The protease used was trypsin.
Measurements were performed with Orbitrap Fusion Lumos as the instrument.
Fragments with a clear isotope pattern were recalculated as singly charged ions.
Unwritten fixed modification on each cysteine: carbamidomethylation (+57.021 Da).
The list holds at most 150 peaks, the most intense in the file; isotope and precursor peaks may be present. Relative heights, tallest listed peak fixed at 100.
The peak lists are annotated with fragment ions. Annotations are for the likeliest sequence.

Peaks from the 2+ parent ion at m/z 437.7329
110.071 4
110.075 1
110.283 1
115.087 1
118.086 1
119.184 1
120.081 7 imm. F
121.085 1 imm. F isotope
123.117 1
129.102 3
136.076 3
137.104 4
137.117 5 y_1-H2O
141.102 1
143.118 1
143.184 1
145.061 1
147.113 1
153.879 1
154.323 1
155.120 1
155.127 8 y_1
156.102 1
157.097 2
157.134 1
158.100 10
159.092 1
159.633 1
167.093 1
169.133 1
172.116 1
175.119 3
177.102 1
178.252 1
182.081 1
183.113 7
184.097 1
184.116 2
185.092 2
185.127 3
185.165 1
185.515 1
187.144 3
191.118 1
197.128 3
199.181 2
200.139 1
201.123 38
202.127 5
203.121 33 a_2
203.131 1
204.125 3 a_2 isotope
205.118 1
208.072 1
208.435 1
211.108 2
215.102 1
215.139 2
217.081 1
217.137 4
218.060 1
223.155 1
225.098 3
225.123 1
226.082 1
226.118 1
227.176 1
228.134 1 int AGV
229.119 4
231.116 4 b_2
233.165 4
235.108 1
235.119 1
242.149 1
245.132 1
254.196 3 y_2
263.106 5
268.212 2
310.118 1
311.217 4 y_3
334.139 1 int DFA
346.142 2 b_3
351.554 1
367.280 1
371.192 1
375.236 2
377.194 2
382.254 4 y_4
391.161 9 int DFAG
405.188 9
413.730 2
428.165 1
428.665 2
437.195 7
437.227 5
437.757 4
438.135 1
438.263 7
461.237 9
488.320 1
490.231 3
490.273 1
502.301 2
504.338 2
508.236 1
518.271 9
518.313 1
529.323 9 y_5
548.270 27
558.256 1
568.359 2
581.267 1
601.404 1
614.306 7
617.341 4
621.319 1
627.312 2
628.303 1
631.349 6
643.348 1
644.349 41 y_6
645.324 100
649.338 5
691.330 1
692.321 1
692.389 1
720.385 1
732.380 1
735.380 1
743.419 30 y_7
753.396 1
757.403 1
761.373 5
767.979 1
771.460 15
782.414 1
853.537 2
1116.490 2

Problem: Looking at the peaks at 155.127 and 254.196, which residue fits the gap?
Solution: Gap of 99.069 observed, consistent with residue mass 99.068 for valine (V).

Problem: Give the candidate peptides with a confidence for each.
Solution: MVDFAGVK[Label:13C(6)15N(2)]
Reliability: confident, 99%